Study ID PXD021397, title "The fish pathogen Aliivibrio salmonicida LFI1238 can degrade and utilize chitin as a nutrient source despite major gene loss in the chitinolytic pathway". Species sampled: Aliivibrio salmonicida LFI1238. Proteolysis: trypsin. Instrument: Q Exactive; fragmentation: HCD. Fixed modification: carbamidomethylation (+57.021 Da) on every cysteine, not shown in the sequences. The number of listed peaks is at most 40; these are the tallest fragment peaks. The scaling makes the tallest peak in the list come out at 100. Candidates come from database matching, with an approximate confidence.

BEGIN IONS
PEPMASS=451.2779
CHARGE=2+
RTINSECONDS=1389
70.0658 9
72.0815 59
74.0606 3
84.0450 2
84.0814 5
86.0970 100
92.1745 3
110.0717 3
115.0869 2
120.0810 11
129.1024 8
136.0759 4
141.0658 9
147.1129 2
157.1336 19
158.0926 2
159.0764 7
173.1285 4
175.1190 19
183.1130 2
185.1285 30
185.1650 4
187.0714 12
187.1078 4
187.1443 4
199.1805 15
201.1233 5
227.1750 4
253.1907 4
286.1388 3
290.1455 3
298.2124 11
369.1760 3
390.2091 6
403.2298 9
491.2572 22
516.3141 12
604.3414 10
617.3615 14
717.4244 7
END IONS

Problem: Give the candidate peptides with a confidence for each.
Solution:
1. LALITGASR (prob. 99%)

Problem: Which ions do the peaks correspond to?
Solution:
74.0606	imm T
86.0970	imm L/I
141.0658	internal TG-H2O
157.1336	a2
158.0926	y1-NH3
159.0764	internal TG
175.1190	y1
185.1285	b2
199.1805	internal LI-CO
227.1750	internal LI
298.2124	b3
390.2091	y4
491.2572	y5
604.3414	y6
717.4244	y7
Further peaks fit a co-eluting peptide: ADVTILDR [z=2] - b2 187.0714, b3 286.1388, y2 290.1455, y3 403.2298, y4 516.3141, y5 617.3615